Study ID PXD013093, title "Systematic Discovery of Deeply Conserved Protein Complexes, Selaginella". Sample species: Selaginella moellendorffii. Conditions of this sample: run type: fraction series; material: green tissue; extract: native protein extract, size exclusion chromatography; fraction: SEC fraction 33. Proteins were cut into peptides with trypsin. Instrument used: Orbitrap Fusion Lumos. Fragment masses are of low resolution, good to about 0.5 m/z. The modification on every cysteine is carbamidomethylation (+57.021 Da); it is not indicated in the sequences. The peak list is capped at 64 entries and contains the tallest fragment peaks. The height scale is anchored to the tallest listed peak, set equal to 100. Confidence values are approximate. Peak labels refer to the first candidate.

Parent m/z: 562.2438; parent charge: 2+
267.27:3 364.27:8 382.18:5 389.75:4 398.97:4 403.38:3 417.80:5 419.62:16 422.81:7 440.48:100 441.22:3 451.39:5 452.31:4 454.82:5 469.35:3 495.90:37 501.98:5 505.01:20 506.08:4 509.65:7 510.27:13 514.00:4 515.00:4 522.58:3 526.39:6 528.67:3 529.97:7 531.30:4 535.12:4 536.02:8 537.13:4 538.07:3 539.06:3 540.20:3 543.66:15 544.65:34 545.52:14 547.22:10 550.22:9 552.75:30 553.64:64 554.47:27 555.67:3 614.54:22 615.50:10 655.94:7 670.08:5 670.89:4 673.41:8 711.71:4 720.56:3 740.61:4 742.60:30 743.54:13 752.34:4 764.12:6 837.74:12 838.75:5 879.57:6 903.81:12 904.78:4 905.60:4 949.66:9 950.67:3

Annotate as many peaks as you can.
y3: 451.39
y4: 614.54
y5: 742.60
y6: 879.57
y6^2+: 440.48
y7^2+: 505.01
b4: 510.27
b5: 673.41
b7: 949.66
y7-18^2+: 495.90
b3-18: 364.27
precursor-18^2+: 553.64
y4 M+1: 615.50
y5 M+1: 743.54
b7 M+1: 950.67

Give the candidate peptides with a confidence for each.
1. DEHQYFER	firm

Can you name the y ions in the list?
y3, y4, y5, y6 and y7.